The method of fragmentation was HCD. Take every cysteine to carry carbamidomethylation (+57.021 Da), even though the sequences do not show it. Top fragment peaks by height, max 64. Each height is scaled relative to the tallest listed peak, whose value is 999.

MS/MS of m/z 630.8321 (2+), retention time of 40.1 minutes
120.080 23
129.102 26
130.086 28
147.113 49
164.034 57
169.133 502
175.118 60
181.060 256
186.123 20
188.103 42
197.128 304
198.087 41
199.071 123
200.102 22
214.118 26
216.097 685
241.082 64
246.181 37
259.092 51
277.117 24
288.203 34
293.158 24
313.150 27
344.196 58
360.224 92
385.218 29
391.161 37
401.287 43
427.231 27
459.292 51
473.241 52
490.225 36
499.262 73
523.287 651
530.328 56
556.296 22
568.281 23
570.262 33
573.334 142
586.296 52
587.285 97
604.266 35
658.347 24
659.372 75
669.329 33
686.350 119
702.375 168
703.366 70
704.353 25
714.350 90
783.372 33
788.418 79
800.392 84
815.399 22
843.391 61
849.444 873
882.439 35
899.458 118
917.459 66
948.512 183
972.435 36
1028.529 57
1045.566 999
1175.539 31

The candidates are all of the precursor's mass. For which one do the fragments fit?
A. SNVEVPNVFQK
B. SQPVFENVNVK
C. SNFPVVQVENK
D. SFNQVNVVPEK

B. b and y ions matched: 1 for A, 12 for B, 1 for C and 1 for D.

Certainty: almost certain, 99%
Identified fragments: 120.08 is Imm-F, 129.10 is y1-H2O, 130.09 is y1-NH3, 147.11 is y1, 169.13 is internal-PV-CO, 186.12 is internal-NV-CO, 188.10 is a2, 197.13 is internal-PV, 198.09 is b2-H2O, 199.07 is b2-NH3, 214.12 is internal-NV, 216.10 is b2, 246.18 is y2, 277.12 is internal-FE, 313.15 is b3, 344.20 is internal-PVF, 360.22 is y3, 391.16 is internal-FEN, 427.23 is internal-NVNV, 459.29 is y4, 473.24 is internal-PVFE, 490.23 is internal-VFEN, 523.29 is y9++, 573.33 is y5, 587.29 is internal-PVFEN, 686.35 is internal-PVFENV, 702.38 is y6, 849.44 is y7, 948.51 is y8, 1028.53 is y9-NH3, 1045.57 is y9
Probable second peptide in the scan: REVNSQEEEEEELLR, charge 3, m/z 630.30; its peaks: 175.12 is y1, 288.20 is y2, 385.22 is b3, 401.29 is y3, 499.26 is b4, 530.33 is y4, 586.30 is b5, 659.37 is y5, 714.35 is b6, 788.42 is y6, 843.39 is b7, 917.46 is y7, 972.44 is b8, 1175.54 is y9